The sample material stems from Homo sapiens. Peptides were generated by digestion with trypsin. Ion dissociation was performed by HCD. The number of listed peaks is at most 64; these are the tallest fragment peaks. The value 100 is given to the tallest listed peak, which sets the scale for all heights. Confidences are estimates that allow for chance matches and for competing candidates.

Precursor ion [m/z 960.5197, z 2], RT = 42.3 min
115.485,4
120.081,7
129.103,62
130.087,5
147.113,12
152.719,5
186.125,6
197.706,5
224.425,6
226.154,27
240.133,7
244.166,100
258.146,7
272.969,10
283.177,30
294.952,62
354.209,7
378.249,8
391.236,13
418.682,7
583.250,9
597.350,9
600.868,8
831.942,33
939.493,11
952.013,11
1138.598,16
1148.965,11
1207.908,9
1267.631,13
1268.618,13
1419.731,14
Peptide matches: {"EKPGKLEAQSSNFLFPK": "90%"}
Chemical formula: C88H138N22O26
Calculated mass: 1919.0153 Da
Precursor error: +5.0 ppm
Assigned peaks: 120.081 = Imm-F | 129.103 = y1-H2O | 130.087 = y1-NH3 | 147.113 = y1 | 186.125 = int. GK | 226.154 = y2-H2O | 240.133 = b2-H2O | 244.166 = y2 | 258.146 = b2 | 283.177 = int. KPG | 391.236 = y3 | 831.942 = y15 2+ | 939.493 = y8 | 952.013 = precursor-NH3 2+ | 1138.598 = y10 | 1267.631 = y11